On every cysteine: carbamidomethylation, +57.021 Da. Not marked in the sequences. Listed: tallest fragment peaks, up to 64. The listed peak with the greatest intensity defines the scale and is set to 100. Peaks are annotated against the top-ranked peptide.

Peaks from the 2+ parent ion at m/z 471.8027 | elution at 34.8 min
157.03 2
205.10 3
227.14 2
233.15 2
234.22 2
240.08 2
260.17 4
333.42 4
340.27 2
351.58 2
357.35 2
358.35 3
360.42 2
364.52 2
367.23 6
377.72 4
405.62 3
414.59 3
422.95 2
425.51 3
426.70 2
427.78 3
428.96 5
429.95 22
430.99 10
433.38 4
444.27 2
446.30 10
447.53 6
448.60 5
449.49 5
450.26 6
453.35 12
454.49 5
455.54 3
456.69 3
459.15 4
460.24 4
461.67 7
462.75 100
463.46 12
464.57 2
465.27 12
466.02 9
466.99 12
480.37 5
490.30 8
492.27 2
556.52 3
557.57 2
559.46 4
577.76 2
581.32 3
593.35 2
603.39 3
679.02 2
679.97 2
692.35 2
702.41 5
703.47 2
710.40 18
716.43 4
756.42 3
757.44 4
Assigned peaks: 490.30 (y4); 603.39 (y5 +L); 716.43 (y6 +I); 227.14 (b2 +LL); 453.35 (b4 +IL); 462.75 (parent-H2O^2)
Best candidate: LLILEVSR (confidence 75%)

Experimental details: Sample conditions: organism: Glycine max. Protease for the digest: trypsin. Acquisition was done on LTQ Orbitrap. Fragment masses are of low resolution, good to about 0.5 m/z.